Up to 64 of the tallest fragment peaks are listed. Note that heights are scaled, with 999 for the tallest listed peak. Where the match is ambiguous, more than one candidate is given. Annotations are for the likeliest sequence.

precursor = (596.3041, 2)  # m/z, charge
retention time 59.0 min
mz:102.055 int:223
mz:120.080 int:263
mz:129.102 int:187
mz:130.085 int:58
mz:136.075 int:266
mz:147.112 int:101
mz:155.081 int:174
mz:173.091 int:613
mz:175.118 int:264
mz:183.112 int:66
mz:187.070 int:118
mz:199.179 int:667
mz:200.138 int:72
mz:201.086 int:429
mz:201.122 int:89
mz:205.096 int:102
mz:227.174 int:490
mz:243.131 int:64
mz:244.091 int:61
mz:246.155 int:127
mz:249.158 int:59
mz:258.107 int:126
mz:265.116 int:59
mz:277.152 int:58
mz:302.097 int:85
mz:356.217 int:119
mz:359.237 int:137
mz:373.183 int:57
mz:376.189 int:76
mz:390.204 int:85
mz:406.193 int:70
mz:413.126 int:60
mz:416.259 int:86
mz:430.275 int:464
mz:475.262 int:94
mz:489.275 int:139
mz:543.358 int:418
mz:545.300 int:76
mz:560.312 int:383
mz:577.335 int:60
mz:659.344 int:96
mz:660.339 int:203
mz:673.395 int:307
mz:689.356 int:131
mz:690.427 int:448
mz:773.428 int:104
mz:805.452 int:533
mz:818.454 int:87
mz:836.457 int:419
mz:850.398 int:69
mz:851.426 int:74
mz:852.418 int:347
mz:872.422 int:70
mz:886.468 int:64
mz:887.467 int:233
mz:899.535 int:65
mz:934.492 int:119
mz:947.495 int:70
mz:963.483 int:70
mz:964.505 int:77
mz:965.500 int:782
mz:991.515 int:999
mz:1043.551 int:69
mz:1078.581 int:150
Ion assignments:
ion	m/z
imm E	102.055
imm F	120.080
a2	173.091
y1	175.118
internal EG	187.070
b2	201.086
y2	246.155
b3	258.107
internal GED	302.097
y3	359.237
y4	430.275
y5	543.358
y6-NH3	673.395
y6	690.427
y7	805.452
y8	934.492
y9	991.515
Rank 1: AEGEDFIALAR
Match probability: 99%
Theoretical neutral mass: 1190.5932 Da
Matched intensity: 45%
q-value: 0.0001
Protein match: tRNA1(Val) (adenine(37)-N6)-methyltransferase (VC_0661, Q9KU62)
Organism: Vibrio cholerae
Stretches of unproven order: A1-E2

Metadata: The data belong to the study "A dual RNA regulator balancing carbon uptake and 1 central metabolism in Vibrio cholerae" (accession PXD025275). The sample comes from Vibrio cholerae O1 biovar El Tor str. N16961. Recorded for this sample: material: cell lysate immunoprecipitate; genotype: wild type with SPA-tagged vcdP over-expression plasmid; treatment: anti-FLAG pull-down; medium: LB; time: mid-log phase. Protease used: trypsin. Acquired on Q Exactive Plus with HCD.